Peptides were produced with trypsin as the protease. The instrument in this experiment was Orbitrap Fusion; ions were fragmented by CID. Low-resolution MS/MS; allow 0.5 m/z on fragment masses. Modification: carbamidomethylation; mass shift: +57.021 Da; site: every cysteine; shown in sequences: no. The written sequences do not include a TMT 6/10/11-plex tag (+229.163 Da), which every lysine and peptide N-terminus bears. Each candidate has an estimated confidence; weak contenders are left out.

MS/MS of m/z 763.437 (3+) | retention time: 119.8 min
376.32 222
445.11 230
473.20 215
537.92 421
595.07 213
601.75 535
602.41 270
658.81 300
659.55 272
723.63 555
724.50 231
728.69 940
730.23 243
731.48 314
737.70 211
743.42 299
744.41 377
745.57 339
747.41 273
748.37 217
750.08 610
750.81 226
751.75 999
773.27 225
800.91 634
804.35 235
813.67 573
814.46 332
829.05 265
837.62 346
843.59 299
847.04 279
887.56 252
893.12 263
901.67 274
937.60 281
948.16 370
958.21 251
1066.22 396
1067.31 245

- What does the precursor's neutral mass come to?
  Mass (neutral) 2287.289 Da, computed as (m/z − 1.00728) × 3.

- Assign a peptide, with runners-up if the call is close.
  KTLSSVQNEVQEALQR [high]

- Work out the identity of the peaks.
  y6+ = 744.41, y7+ = 843.59, y14++ = 800.91, b4++ = 445.11, b6++ = 537.92, b8++ = 658.81, b9++ = 723.63, b10++ = 773.27, b12++ = 901.67

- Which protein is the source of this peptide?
  Nucleoprotein TPR (TPR, P12270), residues 1038 to 1053.

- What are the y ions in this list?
  y6, y7 and y14.

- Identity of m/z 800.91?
  The peak at m/z 800.91 comes from y14++, that is, the last 14 residues (LSSVQNEVQEALQR), charge 2+.